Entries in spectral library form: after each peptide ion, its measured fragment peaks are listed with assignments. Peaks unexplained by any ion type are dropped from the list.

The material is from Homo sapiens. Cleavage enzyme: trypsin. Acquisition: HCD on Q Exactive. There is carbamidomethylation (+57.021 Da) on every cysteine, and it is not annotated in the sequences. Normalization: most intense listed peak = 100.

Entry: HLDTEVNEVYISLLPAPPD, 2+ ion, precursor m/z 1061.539
110.07:1% <Imm-H>
136.08:2% <Imm-Y>
169.10:3% <int PA>
195.11:2% <int PP>
231.10:19% <y2>
251.15:1% <b2>
266.15:1% <int PAP>
328.15:100% <y3>
399.19:2% <y4>
496.24:12% <y5>
519.25:3% <b9²⁺>
596.27:2% <b5>
600.78:2% <b10²⁺>
609.32:3% <y6>
691.83:1% <b12-H2O²⁺>
695.33:4% <b6>
809.37:2% <b7>
938.42:8% <b8>
1009.49:2% <a9>
1019.48:1% <b9-H2O>
1020.47:1% <b9-NH3>
1037.49:16% <b9>
1172.55:1% <a10>
1200.55:11% <b10>
1285.64:1% <a11>
1313.63:10% <b11>
1382.66:6% <b12-H2O>
1400.67:4% <b12>
1485.75:1% <a13>
1495.74:7% <b13-H2O>
1513.75:6% <b13>
1598.84:1% <a14>
1608.82:2% <b14-H2O>
1626.83:13% <b14>
1794.92:4% <b16>
Estimated confidence: secure

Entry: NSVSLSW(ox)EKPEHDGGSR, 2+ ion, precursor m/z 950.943
202.08:9% <b2>
283.14:5% <b3-H2O>
301.15:19% <b3>
370.17:20% <b4-H2O>
376.19:56% <y4>
388.18:5% <b4>
628.28:16% <y6>
648.29:18% <y11-H2O²⁺>
700.81:7% <y12²⁺>
800.87:17% <y14²⁺>
854.37:100% <y8>
919.42:7% <b8>
941.94:20% <precursor-H2O²⁺>
942.43:44% <precursor-NH3²⁺>
982.46:28% <y9>
1111.51:19% <y10>
1295.58:41% <y11-H2O>
1313.58:26% <y11>
1400.62:35% <y12>
1525.69:5% <b13>
1600.73:20% <y14>
Estimated confidence: probable

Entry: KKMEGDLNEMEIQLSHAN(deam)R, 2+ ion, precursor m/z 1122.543
175.12:44% <y1>
257.20:13% <b2>
290.15:6% <y2>
361.18:9% <y3>
370.23:6% <b3-H2O>
388.24:13% <b3>
498.24:16% <y4>
517.28:19% <b4>
574.30:5% <b5>
585.27:27% <y5>
689.33:35% <b6>
698.36:20% <y6>
802.41:19% <b7>
826.42:29% <y7>
864.40:5% <y15²⁺>
916.45:12% <b8>
928.93:4% <y16²⁺>
939.50:27% <y8>
985.93:4% <y17-NH3²⁺>
994.44:28% <y17²⁺>
1028.47:5% <b9-NH3>
1045.50:15% <b9>
1049.98:7% <y18-NH3²⁺>
1058.49:38% <y18²⁺>
1068.54:20% <y9>
1113.54:46% <precursor-H2O²⁺>
1114.03:100% <precursor-NH3²⁺>
1176.54:9% <b10>
1199.58:34% <y10>
1305.58:14% <b11>
1328.63:22% <y11>
1418.66:14% <b12>
1442.67:37% <y12>
1546.72:7% <b13>
1555.75:45% <y13>
1659.80:10% <b14>
1670.77:9% <y14>
1727.80:34% <y15>
1856.84:17% <y16>
1987.89:18% <y17>
2069.96:12% <b18>
Estimated confidence: secure

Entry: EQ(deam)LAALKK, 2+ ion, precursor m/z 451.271
102.06:18% <a1>
129.10:98% <y1-H2O>
130.09:19% <y1-NH3>
147.11:28% <y1>
157.13:8% <int LA-CO>
185.13:10% <int LA>
231.10:40% <a2>
241.08:30% <b2-H2O>
242.19:20% <int LK>
256.17:23% <int LAA>
257.20:9% <y2-H2O>
258.18:2% <y2-NH3>
259.09:31% <b2>
265.69:5% <y5²⁺>
275.21:43% <y2>
313.22:4% <int ALK>
322.23:16% <y6²⁺>
354.17:44% <b3-H2O>
369.25:6% <int LAAL>
372.18:5% <b3>
384.26:3% <int AALK>
386.75:3% <y7²⁺>
388.29:23% <y3>
425.20:28% <b4-H2O>
442.26:53% <precursor-H2O²⁺>
459.33:68% <y4>
496.24:13% <b5-H2O>
530.36:100% <y5>
643.45:65% <y6>
755.42:3% <b7>
772.49:9% <y7>
Estimated confidence: secure

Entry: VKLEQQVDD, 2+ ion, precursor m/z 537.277
101.07:22% <Imm-Q>
102.06:8% <Imm-E>
116.03:9% <y1-H2O>
134.04:65% <y1>
200.14:10% <int QV-CO>
215.10:28% <int VD>
228.13:11% <int QV>
228.17:32% <b2>
231.06:37% <y2-H2O>
243.13:12% <int LE>
249.07:100% <y2>
257.12:19% <int QQ>
299.68:15% <b5²⁺>
341.25:12% <b3>
363.71:8% <b6²⁺>
371.19:12% <int LEQ>
452.29:10% <b4-H2O>
458.19:10% <y4-H2O>
470.30:12% <b4>
499.25:16% <int LEQQ>
580.35:9% <b5-H2O>
581.33:8% <b5-NH3>
598.35:14% <b5>
708.40:13% <b6-H2O>
709.39:28% <b6-NH3>
726.41:60% <b6>
797.49:9% <a7>
808.46:12% <b7-NH3>
825.48:20% <b7>
940.51:9% <b8>
974.48:8% <y8>
Estimated confidence: secure

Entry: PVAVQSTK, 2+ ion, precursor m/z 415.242
101.07:5% <Imm-Q>
129.10:21% <y1-H2O>
130.09:6% <y1-NH3>
147.11:9% <y1>
169.13:100% <a2>
171.11:5% <int VA>
197.13:19% <b2>
248.16:6% <y2>
268.17:10% <b3>
299.17:9% <int AVQ>
335.19:18% <y3>
445.24:7% <y4-H2O>
446.22:9% <y4-NH3>
463.25:13% <y4>
562.32:15% <y5>
615.34:4% <y6-H2O>
633.35:77% <y6>
732.42:37% <y7>
Estimated confidence: secure